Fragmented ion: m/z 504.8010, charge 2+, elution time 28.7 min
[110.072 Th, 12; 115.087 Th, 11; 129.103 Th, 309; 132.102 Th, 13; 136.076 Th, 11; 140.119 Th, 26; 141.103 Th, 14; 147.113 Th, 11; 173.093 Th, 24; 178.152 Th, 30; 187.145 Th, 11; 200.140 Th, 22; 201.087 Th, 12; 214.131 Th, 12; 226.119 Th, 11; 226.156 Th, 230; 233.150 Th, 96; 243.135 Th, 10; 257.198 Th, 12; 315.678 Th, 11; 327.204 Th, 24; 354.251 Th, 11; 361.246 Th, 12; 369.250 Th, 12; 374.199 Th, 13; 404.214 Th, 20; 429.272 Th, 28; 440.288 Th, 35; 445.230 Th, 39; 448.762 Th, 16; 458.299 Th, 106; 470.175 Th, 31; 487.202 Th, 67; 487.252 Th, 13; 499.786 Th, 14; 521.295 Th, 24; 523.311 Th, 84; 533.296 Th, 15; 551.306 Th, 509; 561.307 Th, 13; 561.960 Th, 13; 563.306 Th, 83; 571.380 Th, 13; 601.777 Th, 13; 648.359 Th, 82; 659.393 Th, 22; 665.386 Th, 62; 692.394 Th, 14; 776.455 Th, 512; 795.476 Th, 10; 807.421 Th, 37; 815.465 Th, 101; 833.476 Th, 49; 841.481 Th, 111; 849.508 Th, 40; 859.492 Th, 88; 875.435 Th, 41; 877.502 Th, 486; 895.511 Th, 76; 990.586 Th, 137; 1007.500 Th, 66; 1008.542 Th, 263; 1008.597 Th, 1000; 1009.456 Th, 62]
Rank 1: GRHSLPKTL
Certainty: 99%
Modified residues: none | Share of listed intensity explained: 59% | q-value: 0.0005 | Measured neutral mass: 1007.587 Da
Peak annotations:
110.072  imm(H)
132.102  y1
214.131  b2
233.150  y2
315.678  b6-H2O²⁺
327.204  internal PKT
361.246  y3
440.288  y4-H2O
458.299  y4
523.311  a5
533.296  b5-H2O
551.306  b5
571.380  y5
648.359  b6
776.455  b7
795.476  y7
849.508  a8
859.492  b8-H2O
877.502  b8
1008.597  precursor

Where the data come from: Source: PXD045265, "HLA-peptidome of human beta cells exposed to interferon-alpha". Source organism: Homo sapiens. Recorded for this sample: strain: ECN90 beta-cell line; material: pancreatic beta cells; treatment: interferon-alpha; fraction: odd HPLC fractions pool. Digestion: none; peptides measured without protease treatment. These spectra were measured on Q Exactive HF.